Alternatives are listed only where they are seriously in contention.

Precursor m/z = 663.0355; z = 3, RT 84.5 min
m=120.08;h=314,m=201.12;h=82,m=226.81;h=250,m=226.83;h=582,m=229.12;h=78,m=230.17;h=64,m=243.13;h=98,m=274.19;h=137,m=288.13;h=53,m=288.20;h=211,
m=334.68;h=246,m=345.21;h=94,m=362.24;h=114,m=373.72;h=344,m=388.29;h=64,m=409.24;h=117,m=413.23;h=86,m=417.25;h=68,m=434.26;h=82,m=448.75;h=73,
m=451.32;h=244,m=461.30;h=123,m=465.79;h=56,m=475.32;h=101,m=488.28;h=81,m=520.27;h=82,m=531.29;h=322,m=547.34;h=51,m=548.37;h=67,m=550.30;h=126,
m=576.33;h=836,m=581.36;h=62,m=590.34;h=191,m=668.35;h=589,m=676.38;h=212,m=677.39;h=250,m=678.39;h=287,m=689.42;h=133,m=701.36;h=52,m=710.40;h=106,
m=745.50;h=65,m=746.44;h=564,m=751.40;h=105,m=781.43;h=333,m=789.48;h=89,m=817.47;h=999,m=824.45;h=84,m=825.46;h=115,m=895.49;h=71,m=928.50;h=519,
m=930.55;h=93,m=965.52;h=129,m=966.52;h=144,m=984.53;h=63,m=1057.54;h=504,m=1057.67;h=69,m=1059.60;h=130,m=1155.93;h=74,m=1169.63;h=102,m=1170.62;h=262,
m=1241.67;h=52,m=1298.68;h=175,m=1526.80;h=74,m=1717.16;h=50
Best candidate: [TMTpro]-GVDIGAIEFIHNELR
ID confidence: 99%
Modifications: a TMTpro tag on the N-terminus
Formula: C83[13C]7H144N22[15N]2O26
Calculated mass: 1986.0859 Da
Share of listed intensity explained: 59%
Bonds covered: 13 of 14
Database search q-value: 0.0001
Protein: Sugar ABC transporter, ATP-binding protein (rbsA, Q6MQM1)
Organism: Bdellovibrio bacteriovorus
Residues whose order the peaks leave open: L14-R15
Peak labels:
y2 288.20
y3 417.25
y4 531.29
y5 668.35
y5++ 334.68
y6 781.43
y7 928.50
y8 1057.54
y9 1170.62
y10 1241.67
y11 1298.68
y13 1526.80
b1 362.24
b2 461.30
b3 576.33
b4 689.42
b5 746.44
b6 817.47
b7 930.55
b8 1059.60
y8-H2O++ 520.27
a6 789.48
int. DI-CO 201.12
int. DI 229.12
int. IE 243.13
imm F 120.08

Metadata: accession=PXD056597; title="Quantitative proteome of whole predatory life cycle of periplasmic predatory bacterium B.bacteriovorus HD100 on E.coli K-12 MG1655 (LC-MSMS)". Sample origin: Bdellovibrio bacteriovorus HD100. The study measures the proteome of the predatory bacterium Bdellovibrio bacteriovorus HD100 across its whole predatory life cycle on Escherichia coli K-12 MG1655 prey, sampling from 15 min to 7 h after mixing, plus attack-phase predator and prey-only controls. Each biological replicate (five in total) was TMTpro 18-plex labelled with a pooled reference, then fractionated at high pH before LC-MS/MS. The sample: strain: HD100 and K-12 MG1655; material: cell pellet; genotype: wild type; medium: Ca/HEPES buffer. The sample was digested using trypsin. Instrument used: Orbitrap Fusion Lumos.